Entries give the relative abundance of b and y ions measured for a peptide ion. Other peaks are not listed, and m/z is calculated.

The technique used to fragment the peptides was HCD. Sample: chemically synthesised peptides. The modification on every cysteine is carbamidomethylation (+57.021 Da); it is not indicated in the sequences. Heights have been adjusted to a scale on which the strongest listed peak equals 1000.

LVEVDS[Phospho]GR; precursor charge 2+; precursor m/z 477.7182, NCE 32
pic 175.119 / 650 (y1);
pic 213.160 / 1000 (b2);
pic 232.140 / 520 (y2);
pic 342.202 / 190 (b3);
pic 514.166 / 230 (y4);
pic 613.234 / 410 (y5);
pic 742.277 / 550 (y6);
pic 841.345 / 190 (y7)

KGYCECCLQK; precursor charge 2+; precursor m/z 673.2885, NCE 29
pic 147.113 / 490 (y1);
pic 186.124 / 120 (b2);
pic 275.171 / 280 (y2);
pic 349.187 / 120 (b3);
pic 388.255 / 120 (y3);
pic 399.649 / 80 (b6^2+);
pic 479.664 / 80 (b7^2+);
pic 509.218 / 90 (b4);
pic 548.286 / 130 (y4);
pic 580.730 / 30 (y8^2+);
pic 638.260 / 180 (b5);
pic 708.317 / 240 (y5);
pic 798.291 / 210 (b6);
pic 837.359 / 200 (y6);
pic 958.322 / 510 (b7);
pic 997.390 / 350 (y7);
pic 1071.406 / 770 (b8);
pic 1160.453 / 210 (y8);
pic 1199.464 / 380 (b9);
pic 1217.475 / 1000 (y9)

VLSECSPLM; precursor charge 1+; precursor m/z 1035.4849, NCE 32
pic 150.058 / 20 (y1);
pic 213.160 / 250 (b2);
pic 263.142 / 230 (y2);
pic 300.192 / 180 (b3);
pic 360.195 / 1000 (y3);
pic 429.234 / 150 (b4);
pic 447.227 / 310 (y4);
pic 589.265 / 50 (b5);
pic 607.258 / 50 (y5);
pic 676.297 / 50 (b6);
pic 773.350 / 30 (b7);
pic 886.434 / 40 (b8)

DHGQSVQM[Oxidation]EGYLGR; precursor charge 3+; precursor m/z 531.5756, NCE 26
pic 175.119 / 30 (y1);
pic 232.140 / 250 (y2);
pic 253.093 / 150 (b2);
pic 263.106 / 30 (b5^2+);
pic 310.115 / 30 (b3);
pic 312.640 / 100 (b6^2+);
pic 345.224 / 260 (y3);
pic 376.670 / 160 (b7^2+);
pic 421.197 / 200 (y7^2+);
pic 438.173 / 160 (b4);
pic 450.187 / 250 (b8^2+);
pic 485.227 / 170 (y8^2+);
pic 508.288 / 260 (y4);
pic 514.709 / 50 (b9^2+);
pic 525.205 / 360 (b5);
pic 543.219 / 50 (b10^2+);
pic 565.309 / 1000 (y5);
pic 578.277 / 40 (y10^2+);
pic 624.274 / 530 (b6);
pic 694.352 / 680 (y6);
pic 752.332 / 450 (b7);
pic 841.387 / 510 (y7);
pic 899.368 / 80 (b8);
pic 969.446 / 150 (y8);
pic 1085.432 / 40 (b10)

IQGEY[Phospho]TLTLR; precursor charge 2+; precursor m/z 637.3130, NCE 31
pic 175.119 / 70 (y1);
pic 242.150 / 240 (b2);
pic 288.203 / 60 (y2);
pic 299.171 / 30 (b3);
pic 389.251 / 110 (y3);
pic 488.231 / 20 (y7^2+);
pic 502.335 / 60 (y4);
pic 516.742 / 40 (y8^2+);
pic 580.771 / 90 (y9^2+);
pic 603.382 / 80 (y5);
pic 846.412 / 130 (y6);
pic 975.455 / 50 (y7);
pic 1032.476 / 1000 (y8)

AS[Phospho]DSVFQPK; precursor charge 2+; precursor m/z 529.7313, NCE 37
pic 147.113 / 90 (y1);
pic 239.043 / 20 (b2);
pic 244.166 / 1000 (y2);
pic 309.684 / 10 (y5^2+);
pic 372.224 / 90 (y3);
pic 519.293 / 510 (y4);
pic 618.361 / 170 (y5);
pic 705.393 / 220 (y6);
pic 820.420 / 40 (y7)

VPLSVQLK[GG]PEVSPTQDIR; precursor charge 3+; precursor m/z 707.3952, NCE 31
pic 175.119 / 110 (y1);
pic 197.128 / 300 (b2);
pic 288.203 / 850 (y2);
pic 310.213 / 110 (b3);
pic 365.198 / 260 (y6^2+);
pic 397.245 / 210 (b4);
pic 403.230 / 50 (y3);
pic 408.714 / 100 (y7^2+);
pic 490.300 / 60 (b8^2+);
pic 496.313 / 110 (b5);
pic 531.289 / 70 (y4);
pic 538.827 / 10 (b9^2+);
pic 571.296 / 430 (y10^2+);
pic 603.348 / 110 (b10^2+);
pic 624.372 / 250 (b6);
pic 632.336 / 100 (y5);
pic 652.882 / 60 (b11^2+);
pic 692.365 / 150 (y11^2+);
pic 696.398 / 40 (b12^2+);
pic 729.389 / 920 (y6);
pic 737.456 / 260 (b7);
pic 748.907 / 20 (y12^2+);
pic 812.936 / 10 (y13^2+);
pic 816.421 / 880 (y7);
pic 905.987 / 30 (y15^2+);
pic 915.489 / 380 (y8);
pic 962.529 / 30 (y16^2+);
pic 979.594 / 170 (b8);
pic 1011.055 / 20 (y17^2+);
pic 1044.532 / 110 (y9);
pic 1141.585 / 1000 (y10);
pic 1205.689 / 10 (b10);
pic 1304.757 / 10 (b11);
pic 1383.723 / 30 (y11);
pic 1391.789 / 10 (b12)

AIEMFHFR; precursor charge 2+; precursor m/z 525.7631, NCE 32
pic 175.119 / 450 (y1);
pic 185.128 / 360 (b2);
pic 314.171 / 140 (b3);
pic 322.187 / 180 (y2);
pic 369.181 / 70 (y5^2+);
pic 433.703 / 90 (y6^2+);
pic 459.246 / 170 (y3);
pic 490.245 / 100 (y7^2+);
pic 606.315 / 320 (y4);
pic 737.355 / 450 (y5);
pic 866.398 / 1000 (y6)

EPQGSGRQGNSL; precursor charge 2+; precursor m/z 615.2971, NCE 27
pic 132.102 / 94 (y1);
pic 219.134 / 479 (y2);
pic 227.103 / 21 (b2);
pic 333.177 / 52 (y3);
pic 355.161 / 62 (b3);
pic 390.198 / 31 (y4);
pic 412.183 / 10 (b4);
pic 438.220 / 31 (y9^2+);
pic 499.215 / 10 (b5);
pic 502.249 / 229 (y10^2+);
pic 506.234 / 10 (b10^2+);
pic 518.257 / 115 (y5);
pic 549.750 / 31 (b11^2+);
pic 550.776 / 365 (y11^2+);
pic 674.358 / 94 (y6);
pic 712.337 / 21 (b7);
pic 731.379 / 802 (y7);
pic 818.411 / 312 (y8);
pic 840.396 / 42 (b8);
pic 875.433 / 1000 (y9);
pic 897.417 / 21 (b9);
pic 1003.492 / 240 (y10);
pic 1011.460 / 21 (b10);
pic 1098.492 / 10 (b11)

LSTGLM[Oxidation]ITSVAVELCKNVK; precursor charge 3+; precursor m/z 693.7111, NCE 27
pic 147.113 / 90 (y1);
pic 201.123 / 390 (b2);
pic 246.181 / 30 (y2);
pic 359.193 / 110 (b4);
pic 360.224 / 60 (y3);
pic 381.221 / 40 (y6^2+);
pic 445.742 / 50 (y7^2+);
pic 472.277 / 40 (b5);
pic 488.319 / 50 (y4);
pic 495.276 / 60 (y8^2+);
pic 530.795 / 90 (y9^2+);
pic 580.329 / 40 (y10^2+);
pic 619.312 / 100 (b6);
pic 623.845 / 130 (y11^2+);
pic 648.350 / 150 (y5);
pic 674.369 / 660 (y12^2+);
pic 730.911 / 670 (y13^2+);
pic 732.396 / 30 (b7);
pic 761.434 / 160 (y6);
pic 804.428 / 1000 (y14^2+);
pic 860.970 / 290 (y15^2+);
pic 889.481 / 940 (y16^2+);
pic 890.476 / 620 (y7);
pic 920.476 / 250 (b9);
pic 940.005 / 870 (y17^2+);
pic 967.010 / 40 (b18^2+);
pic 983.521 / 680 (y18^2+);
pic 989.545 / 190 (y8);
pic 1060.582 / 340 (y9);
pic 1090.581 / 40 (b11);
pic 1246.682 / 190 (y11);
pic 1347.730 / 190 (y12);
pic 1460.814 / 50 (y13)